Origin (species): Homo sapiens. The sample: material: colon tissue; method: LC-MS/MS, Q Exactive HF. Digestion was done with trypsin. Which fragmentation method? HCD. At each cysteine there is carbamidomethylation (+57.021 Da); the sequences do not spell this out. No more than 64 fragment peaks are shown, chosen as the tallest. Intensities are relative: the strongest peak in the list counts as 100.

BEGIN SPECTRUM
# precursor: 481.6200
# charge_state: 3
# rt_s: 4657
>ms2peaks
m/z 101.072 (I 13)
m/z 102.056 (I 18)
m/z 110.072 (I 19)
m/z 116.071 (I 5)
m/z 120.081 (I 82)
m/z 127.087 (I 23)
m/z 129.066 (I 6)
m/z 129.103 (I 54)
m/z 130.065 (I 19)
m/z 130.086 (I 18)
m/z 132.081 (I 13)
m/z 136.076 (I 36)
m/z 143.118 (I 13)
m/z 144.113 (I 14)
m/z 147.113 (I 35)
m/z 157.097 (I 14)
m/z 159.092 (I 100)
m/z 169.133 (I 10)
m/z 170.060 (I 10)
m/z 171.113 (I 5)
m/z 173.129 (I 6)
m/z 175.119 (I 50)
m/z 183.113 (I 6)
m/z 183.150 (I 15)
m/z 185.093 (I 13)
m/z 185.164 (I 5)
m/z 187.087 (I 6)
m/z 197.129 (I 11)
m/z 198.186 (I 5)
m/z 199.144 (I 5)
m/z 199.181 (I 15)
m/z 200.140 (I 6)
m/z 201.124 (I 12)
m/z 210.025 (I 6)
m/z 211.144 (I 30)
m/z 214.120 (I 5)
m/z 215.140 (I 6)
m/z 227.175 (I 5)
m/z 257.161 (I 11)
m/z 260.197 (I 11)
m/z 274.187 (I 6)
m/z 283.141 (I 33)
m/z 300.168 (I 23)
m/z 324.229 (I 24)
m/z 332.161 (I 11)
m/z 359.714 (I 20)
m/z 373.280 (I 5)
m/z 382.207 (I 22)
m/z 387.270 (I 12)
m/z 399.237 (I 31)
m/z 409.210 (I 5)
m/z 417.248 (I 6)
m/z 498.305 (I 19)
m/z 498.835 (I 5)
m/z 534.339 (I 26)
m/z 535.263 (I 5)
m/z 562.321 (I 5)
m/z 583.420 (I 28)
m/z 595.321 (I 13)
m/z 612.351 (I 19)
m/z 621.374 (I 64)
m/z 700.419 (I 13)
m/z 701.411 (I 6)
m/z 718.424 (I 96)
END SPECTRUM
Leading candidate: [+43.0058]-KQVVNIPSFIVR, probability 0.99
Formula: C66H111N19O17
Share of listed intensity explained: 54%
Protein match: Small ribosomal subunit protein uS4 (RPS9, P46781)
Residues: 139-150
Peak annotations: 175.119 (y1), 274.187 (y2), 387.270 (y3), 534.339 (y4), 621.374 (y5), 718.424 (y6), 359.714 (y6^2+), 300.168 (b2), 399.237 (b3), 498.305 (b4), 612.351 (b5), 257.161 (y2-NH3), 700.419 (y6-H2O), 701.411 (y6-NH3), 283.141 (b2-NH3), 382.207 (b3-NH3), 595.321 (b5-NH3), 144.113 (a1), 157.097 (internal-PS-CO), 183.150 (internal-IP-CO), 185.093 (internal-PS), 199.144 (internal-VV), 211.144 (internal-IP), 214.120 (internal-VN), 332.161 (internal-PSF), 101.072 (Q immonium), 120.081 (F immonium)